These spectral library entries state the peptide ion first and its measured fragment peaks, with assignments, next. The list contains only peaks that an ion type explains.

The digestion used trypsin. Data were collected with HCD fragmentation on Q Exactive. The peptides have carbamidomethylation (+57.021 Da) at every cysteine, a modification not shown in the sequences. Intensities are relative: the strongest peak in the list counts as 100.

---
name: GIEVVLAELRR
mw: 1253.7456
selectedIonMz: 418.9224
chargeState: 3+
peaks:
- [102.055, 5.5, "imm E"]
- [112.087, 5.1, "imm R-NH3"]
- [143.118, 100.0, "a2"]
- [171.113, 23.0, "b2"]
- [171.150, 5.5, "internal-VV-CO"]
- [175.119, 18.4, "y1"]
- [199.147, 5.7, "internal-VV"]
- [201.124, 15.3, "internal-EV-CO"]
- [211.109, 2.9, "internal-EV-H2O"]
- [222.656, 4.4, "y3²⁺"]
- [229.119, 12.6, "internal-EV"]
- [300.156, 3.7, "b3"]
- [314.197, 11.2, "y2-NH3"]
- [322.697, 5.8, "y5²⁺"]
- [328.188, 5.0, "internal-EVV"]
- [379.239, 15.5, "y6²⁺"]
- [427.278, 2.3, "y3-NH3"]
- [428.773, 19.9, "y7²⁺"]
- [444.304, 3.8, "y3"]
- [478.307, 22.1, "y8²⁺"]
- [533.825, 11.6, "y9-H2O²⁺"]
- [542.829, 44.6, "y9²⁺"]
- [556.325, 2.3, "y4-NH3"]
- [573.349, 2.2, "y4"]
- [627.358, 8.4, "y5-NH3"]
- [644.380, 4.6, "y5"]
- [740.446, 9.8, "y6-NH3"]
- [757.467, 4.9, "y6"]
- [839.511, 2.8, "y7-NH3"]
Estimated confidence: 0.99